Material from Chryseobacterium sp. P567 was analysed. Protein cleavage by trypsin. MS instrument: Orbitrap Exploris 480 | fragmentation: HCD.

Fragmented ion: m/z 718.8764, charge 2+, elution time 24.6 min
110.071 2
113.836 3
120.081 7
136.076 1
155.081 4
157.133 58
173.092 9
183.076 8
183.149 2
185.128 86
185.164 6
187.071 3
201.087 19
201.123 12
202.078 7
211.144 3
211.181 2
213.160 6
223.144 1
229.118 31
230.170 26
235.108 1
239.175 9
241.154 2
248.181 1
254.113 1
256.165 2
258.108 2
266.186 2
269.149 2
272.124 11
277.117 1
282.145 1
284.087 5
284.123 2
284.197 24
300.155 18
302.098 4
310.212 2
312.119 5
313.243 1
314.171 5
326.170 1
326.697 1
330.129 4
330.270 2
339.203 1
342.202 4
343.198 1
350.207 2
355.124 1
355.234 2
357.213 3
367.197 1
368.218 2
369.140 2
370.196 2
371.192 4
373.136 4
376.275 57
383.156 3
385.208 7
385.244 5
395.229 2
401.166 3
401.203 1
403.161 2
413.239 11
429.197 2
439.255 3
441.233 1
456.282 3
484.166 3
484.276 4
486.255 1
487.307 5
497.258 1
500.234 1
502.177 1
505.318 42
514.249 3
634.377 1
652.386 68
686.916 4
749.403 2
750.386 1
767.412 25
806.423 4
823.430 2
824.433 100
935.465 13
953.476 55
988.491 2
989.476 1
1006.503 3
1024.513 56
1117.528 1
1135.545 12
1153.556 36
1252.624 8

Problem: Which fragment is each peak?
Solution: 376.275 = y1 +K[+229.1629]; 505.318 = y2 +E; 652.386 = y3 +F; 767.412 = y4 +D; 824.433 = y5 +G; 953.476 = y6 +E; 1024.513 = y7 +A; 1153.556 = y8 +E; 1252.624 = y9 +V; 185.128 = b2 +AL; 284.197 = b3 +V; 413.239 = b4 +E; 484.276 = b5 +A; 487.307 = y2-H2O; 634.377 = y3-H2O; 749.403 = y4-H2O; 750.386 = y4-NH3; 806.423 = y5-H2O; 935.465 = y6-H2O; 1006.503 = y7-H2O; 1135.545 = y8-H2O; 266.186 = b3-H2O; 395.229 = b4-H2O; 157.133 = a2; 385.244 = a4; 456.282 = a5; 173.092 = int EA-CO; 183.076 = int EA-H2O; 185.164 = int LV-CO; 187.071 = int EG; 201.087 = int EA; 201.123 = int VE-CO; 213.160 = int LV; 229.118 = int VE; 258.108 = int AEG; 277.117 = int FE; 282.145 = int VEA-H2O; 284.087 = int EGD-H2O; 300.155 = int VEA; 302.098 = int EGD; 312.119 = int EAE-H2O; 330.129 = int EAE; 342.202 = int LVE; 373.136 = int AEGD; 429.197 = int VEAE; 120.081 = F immonium; 230.170 = tag ion

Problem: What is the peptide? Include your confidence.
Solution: ALVEAEGDFEK[+229.1629]
Probability correct: 99%

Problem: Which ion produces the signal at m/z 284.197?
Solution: That's b3 at m/z 284.197, in other words the first 3 residues (ALV), charge 1+.